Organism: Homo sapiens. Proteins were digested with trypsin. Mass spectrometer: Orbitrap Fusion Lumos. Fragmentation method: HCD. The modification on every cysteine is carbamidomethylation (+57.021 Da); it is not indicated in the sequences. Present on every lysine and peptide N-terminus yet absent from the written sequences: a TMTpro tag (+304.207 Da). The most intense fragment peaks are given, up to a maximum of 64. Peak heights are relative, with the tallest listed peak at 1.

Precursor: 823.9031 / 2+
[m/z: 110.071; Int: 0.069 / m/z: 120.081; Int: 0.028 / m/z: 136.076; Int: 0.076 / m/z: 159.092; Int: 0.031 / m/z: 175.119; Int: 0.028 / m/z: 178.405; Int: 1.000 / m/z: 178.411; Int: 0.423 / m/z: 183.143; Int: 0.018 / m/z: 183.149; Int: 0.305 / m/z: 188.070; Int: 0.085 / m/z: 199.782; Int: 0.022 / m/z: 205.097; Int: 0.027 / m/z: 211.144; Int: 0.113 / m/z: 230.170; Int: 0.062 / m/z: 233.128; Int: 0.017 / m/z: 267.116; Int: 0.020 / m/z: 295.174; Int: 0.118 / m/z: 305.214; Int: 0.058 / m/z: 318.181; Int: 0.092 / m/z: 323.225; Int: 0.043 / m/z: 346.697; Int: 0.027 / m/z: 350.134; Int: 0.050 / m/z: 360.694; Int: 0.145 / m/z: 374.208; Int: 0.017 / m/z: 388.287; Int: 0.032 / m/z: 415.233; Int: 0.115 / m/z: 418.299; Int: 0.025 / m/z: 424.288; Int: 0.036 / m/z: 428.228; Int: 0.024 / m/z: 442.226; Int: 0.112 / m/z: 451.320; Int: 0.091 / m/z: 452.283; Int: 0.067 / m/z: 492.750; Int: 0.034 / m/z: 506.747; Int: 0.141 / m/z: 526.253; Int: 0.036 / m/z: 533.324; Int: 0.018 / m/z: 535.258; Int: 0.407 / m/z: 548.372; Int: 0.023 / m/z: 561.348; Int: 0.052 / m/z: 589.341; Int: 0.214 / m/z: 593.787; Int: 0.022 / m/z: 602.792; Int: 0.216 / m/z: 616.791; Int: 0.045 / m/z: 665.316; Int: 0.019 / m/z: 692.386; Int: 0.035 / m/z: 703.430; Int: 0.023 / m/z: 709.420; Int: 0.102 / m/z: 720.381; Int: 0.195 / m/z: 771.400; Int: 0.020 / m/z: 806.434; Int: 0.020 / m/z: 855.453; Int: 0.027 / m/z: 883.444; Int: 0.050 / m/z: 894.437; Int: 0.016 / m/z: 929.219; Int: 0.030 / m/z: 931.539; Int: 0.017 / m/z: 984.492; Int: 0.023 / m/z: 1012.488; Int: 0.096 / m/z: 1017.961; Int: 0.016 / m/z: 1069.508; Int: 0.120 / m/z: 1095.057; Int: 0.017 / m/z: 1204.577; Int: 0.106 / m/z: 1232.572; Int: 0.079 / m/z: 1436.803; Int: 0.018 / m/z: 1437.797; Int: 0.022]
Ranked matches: {"FHMYEGYPLW": "almost certain"}
Modifications: only the fixed ones
Elemental formula: C75[13C]7H108N14[15N]2O18S
Theoretical neutral mass: 1645.7924 Da
Organism: Homo sapiens
Precursor neutral mass: 1645.792 Da
Peptide ends: one end was not made by the enzyme
Residues the ladder does not order: none
Identified fragments: b6++ at 535.258, b2 at 589.341, b3 at 720.381, b5++ at 506.747, b6 at 1069.508, y3 at 415.233, a7 at 1204.577, b5 at 1012.488, y2 at 318.181, b7 at 1232.572, immonium Y at 136.076, immonium H at 110.071, b1 at 452.283, tag ion at 305.214, a2 at 561.348, b4 at 883.444, int. YEG at 350.134, b7++ at 616.791, a1 at 424.288, b6-H2O++ at 526.253, a3 at 692.386, immonium W at 159.092, immonium F at 120.081, a4 at 855.453, y1 at 205.097, a5 at 984.492, b8++ at 665.316, int. YPL at 374.208